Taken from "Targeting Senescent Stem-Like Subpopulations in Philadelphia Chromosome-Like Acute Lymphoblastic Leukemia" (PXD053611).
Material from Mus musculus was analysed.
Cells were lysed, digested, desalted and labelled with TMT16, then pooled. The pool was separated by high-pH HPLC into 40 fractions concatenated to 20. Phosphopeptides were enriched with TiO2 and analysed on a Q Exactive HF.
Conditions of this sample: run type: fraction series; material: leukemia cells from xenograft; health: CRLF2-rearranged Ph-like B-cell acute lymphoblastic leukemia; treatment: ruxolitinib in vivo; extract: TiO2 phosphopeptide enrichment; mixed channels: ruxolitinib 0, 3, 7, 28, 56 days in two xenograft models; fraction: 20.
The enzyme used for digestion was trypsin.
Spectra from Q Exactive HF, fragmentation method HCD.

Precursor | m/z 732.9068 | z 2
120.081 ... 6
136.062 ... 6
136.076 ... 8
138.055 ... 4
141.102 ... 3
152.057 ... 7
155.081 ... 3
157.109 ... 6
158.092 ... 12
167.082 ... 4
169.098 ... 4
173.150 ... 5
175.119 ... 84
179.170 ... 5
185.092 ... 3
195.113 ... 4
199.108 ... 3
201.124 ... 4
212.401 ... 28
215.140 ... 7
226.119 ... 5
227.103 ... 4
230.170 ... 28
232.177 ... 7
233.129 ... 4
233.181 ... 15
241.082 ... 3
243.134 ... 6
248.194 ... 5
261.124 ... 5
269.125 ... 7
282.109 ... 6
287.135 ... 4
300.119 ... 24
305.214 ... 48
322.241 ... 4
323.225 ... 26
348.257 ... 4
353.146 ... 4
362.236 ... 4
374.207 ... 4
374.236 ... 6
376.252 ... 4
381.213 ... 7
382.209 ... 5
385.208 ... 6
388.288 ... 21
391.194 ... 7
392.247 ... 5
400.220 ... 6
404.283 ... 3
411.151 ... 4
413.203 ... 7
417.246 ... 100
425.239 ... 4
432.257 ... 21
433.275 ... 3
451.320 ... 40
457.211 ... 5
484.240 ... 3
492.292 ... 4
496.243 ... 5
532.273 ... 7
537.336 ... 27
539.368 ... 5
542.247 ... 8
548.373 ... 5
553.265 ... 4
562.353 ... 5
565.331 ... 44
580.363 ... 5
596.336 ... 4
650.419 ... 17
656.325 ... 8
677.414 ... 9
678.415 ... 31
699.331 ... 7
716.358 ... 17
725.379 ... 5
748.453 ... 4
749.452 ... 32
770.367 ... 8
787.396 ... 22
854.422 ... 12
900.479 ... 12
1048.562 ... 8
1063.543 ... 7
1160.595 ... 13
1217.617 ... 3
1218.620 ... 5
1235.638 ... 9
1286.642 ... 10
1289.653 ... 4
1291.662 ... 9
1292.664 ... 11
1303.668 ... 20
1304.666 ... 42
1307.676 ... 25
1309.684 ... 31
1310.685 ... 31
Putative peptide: (tmtpro)-PYIAPSDLER
Conf.: confident, 99%
Modified residues: a TMTpro tag on the N-terminus | Formula: C60[13C]7H106N14[15N]2O20 | Precursor error: +3.1 ppm | Intensity explained: 46% | Bond coverage: 7 of 9 | Source protein: Atlastin-2 (Atl2, Q6PA06) | Observed mass: 1463.799 Da | Residues whose order the peaks leave open: P5-S6, L8-E9
Assigned peaks: 175.119 = y1; 417.246 = y3; 532.273 = y4; 716.358 = y6; 787.396 = y7; 900.479 = y8; 1063.543 = y9; 565.331 = b2; 678.415 = b3; 749.452 = b4; 1048.562 = b7; 157.109 = y1-H2O; 158.092 = y1-NH3; 287.135 = y2-NH3; 400.220 = y3-NH3; 699.331 = y6-NH3; 770.367 = y7-NH3; 537.336 = a2; 650.419 = a3; 282.109 = int. PSD-H2O; 300.119 = int. PSD; 413.203 = int. PSDL; 542.247 = int. PSDLE; 136.076 = imm Y; 305.214 = cleaved tag